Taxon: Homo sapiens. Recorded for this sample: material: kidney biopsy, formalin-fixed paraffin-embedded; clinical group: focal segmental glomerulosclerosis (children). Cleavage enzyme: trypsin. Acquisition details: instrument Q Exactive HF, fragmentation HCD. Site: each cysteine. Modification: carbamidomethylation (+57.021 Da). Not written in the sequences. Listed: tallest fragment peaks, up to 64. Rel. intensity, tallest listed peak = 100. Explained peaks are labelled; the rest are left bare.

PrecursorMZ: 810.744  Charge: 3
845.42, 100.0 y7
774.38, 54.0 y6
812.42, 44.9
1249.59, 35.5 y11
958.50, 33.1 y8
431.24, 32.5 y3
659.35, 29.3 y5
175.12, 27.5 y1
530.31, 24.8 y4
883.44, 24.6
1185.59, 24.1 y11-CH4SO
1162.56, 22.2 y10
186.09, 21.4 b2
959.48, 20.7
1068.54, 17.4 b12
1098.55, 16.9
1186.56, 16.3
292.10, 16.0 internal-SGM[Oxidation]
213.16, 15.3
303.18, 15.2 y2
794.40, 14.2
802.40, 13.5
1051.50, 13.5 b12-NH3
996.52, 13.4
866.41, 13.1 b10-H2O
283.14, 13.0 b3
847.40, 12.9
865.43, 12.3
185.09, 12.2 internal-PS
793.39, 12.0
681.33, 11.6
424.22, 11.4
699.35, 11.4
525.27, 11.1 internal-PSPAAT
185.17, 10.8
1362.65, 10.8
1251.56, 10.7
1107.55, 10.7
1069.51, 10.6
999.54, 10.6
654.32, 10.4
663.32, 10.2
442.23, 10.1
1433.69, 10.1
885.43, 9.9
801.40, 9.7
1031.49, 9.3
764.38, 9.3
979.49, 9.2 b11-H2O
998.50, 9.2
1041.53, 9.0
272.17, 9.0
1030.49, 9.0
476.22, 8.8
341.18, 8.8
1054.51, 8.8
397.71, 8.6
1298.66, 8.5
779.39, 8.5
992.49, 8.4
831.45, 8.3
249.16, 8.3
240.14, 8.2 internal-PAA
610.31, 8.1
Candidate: NAPSPAATSSIAISGM[Oxidation]IADEVQQR
Estimated confidence: 0.99
Mods: oxidation on M16
Formula: C100H168N30O38S
Monoisotopic mass: 2429.1857 Da
Share of listed intensity explained: 51%
Organism: Homo sapiens
Neutral mass: 2429.210 Da